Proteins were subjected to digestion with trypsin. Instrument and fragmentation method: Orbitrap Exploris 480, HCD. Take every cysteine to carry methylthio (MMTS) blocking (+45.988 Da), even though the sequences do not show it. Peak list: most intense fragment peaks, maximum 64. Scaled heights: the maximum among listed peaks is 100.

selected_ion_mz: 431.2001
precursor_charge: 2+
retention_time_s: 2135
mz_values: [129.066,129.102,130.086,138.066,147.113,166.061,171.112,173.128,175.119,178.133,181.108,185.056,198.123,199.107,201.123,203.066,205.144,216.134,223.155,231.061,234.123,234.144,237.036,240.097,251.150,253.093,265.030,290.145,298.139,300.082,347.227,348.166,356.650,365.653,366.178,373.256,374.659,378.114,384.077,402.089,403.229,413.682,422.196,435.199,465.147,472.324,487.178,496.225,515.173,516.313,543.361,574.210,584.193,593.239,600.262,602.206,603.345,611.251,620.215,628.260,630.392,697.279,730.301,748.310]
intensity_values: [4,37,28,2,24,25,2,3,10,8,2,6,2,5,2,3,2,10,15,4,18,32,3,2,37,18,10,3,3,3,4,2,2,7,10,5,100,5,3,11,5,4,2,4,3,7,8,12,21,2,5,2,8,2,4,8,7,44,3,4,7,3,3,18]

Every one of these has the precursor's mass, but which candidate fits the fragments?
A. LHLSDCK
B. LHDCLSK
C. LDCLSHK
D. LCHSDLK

The answer is B.

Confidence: 99%
Labelled peaks:
- y(1) +K, 147.113
- y(2) +S, 234.144
- y(3) +L, 347.227
- y(4) +C, 496.225
- y(5) +D, 611.251
- y(6) +H, 748.310
- y(6)++, 374.659
- b(2) +LH, 251.150
- b(3) +D, 366.178
- b(4) +C, 515.173
- b(5) +L, 628.260
- y(1)-H2O, 129.102
- y(1)-NH3, 130.086
- y(2)-H2O, 216.134
- y(5)-H2O, 593.239
- y(6)-H2O, 730.301
- y(6)-H2O++, 365.653
- b(3)-H2O, 348.166
- b(6)-H2O, 697.279
- a(2), 223.155
- a(4), 487.178
- a(5), 600.262
- parent-H2O++, 422.196
- int LS-CO, 173.128
- int LS, 201.123
- int DC-CO, 237.036
- int HD, 253.093
- int DC, 265.030
- int DCL, 378.114
- int HDC, 402.089
- int DCLS, 465.147